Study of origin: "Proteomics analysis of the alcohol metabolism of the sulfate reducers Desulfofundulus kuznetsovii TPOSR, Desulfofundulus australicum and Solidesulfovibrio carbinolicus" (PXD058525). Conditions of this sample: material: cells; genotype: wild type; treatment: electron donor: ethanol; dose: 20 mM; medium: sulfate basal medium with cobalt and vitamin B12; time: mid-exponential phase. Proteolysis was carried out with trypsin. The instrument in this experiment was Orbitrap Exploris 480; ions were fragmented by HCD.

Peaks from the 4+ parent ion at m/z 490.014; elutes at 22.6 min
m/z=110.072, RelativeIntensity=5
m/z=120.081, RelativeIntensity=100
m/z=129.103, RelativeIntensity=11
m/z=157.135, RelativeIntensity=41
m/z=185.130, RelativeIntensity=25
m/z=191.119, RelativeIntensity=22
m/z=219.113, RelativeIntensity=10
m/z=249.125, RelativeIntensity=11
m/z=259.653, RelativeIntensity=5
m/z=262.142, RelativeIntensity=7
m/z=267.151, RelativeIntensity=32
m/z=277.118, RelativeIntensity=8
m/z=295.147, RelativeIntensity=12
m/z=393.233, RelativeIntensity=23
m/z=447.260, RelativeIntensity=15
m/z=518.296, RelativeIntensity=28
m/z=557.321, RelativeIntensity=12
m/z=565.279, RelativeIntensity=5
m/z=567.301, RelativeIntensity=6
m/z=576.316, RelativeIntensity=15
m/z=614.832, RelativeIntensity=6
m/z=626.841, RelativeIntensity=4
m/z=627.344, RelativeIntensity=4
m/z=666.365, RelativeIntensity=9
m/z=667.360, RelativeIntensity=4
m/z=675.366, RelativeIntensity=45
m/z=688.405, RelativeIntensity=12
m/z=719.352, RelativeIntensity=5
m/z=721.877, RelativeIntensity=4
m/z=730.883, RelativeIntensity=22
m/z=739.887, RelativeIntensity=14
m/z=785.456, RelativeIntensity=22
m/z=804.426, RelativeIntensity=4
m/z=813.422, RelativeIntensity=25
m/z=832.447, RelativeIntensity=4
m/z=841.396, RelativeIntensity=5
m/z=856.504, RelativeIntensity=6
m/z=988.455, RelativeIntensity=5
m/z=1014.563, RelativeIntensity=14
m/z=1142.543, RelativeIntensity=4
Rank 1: LAFFEPTHGTAPGIAGKDK
ID confidence: confident
Chemical formula: C90H137N23O26; Calculated mass: 1956.0105 Da; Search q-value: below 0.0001; Protein: isocitrate dehydrogenase (NADP(+)) (C3Y92_12950, A0A4P6HM41); Protein positions: 299-317; Residues the ladder does not order: L1-A2, G9-A11, G13-I14, G16-K17, D18-K19
Ions assigned:
m/z=110.072, RelativeIntensity=5, ann=immonium H
m/z=120.081, RelativeIntensity=100, ann=immonium F
m/z=129.103, RelativeIntensity=11, ann=y1-H2O
m/z=157.135, RelativeIntensity=41, ann=a2
m/z=185.130, RelativeIntensity=25, ann=b2
m/z=191.119, RelativeIntensity=22, ann=internal AF-CO
m/z=219.113, RelativeIntensity=10, ann=internal AF
m/z=249.125, RelativeIntensity=11, ann=internal FE-CO
m/z=259.653, RelativeIntensity=5, ann=y5^2
m/z=262.142, RelativeIntensity=7, ann=y2
m/z=267.151, RelativeIntensity=32, ann=internal FF-CO
m/z=277.118, RelativeIntensity=8, ann=internal FE
m/z=295.147, RelativeIntensity=12, ann=internal FF
m/z=393.233, RelativeIntensity=23, ann=y8^2
m/z=447.260, RelativeIntensity=15, ann=y4
m/z=518.296, RelativeIntensity=28, ann=y5
m/z=557.321, RelativeIntensity=12, ann=none
m/z=565.279, RelativeIntensity=5, ann=internal PTHGTA
m/z=567.301, RelativeIntensity=6, ann=none
m/z=576.316, RelativeIntensity=15, ann=y12^2
m/z=614.832, RelativeIntensity=6, ann=none
m/z=626.841, RelativeIntensity=4, ann=y13^2
m/z=627.344, RelativeIntensity=4, ann=y13^2+i
m/z=666.365, RelativeIntensity=9, ann=y14-H2O^2
m/z=667.360, RelativeIntensity=4, ann=none
m/z=675.366, RelativeIntensity=45, ann=y14^2
m/z=688.405, RelativeIntensity=12, ann=y7
m/z=719.352, RelativeIntensity=5, ann=none
m/z=721.877, RelativeIntensity=4, ann=none
m/z=730.883, RelativeIntensity=22, ann=y15-H2O^2
m/z=739.887, RelativeIntensity=14, ann=y15^2
m/z=785.456, RelativeIntensity=22, ann=y8
m/z=804.426, RelativeIntensity=4, ann=y16-H2O^2
m/z=813.422, RelativeIntensity=25, ann=y16^2
m/z=832.447, RelativeIntensity=4, ann=none
m/z=841.396, RelativeIntensity=5, ann=none
m/z=856.504, RelativeIntensity=6, ann=none
m/z=988.455, RelativeIntensity=5, ann=none
m/z=1014.563, RelativeIntensity=14, ann=y11
m/z=1142.543, RelativeIntensity=4, ann=none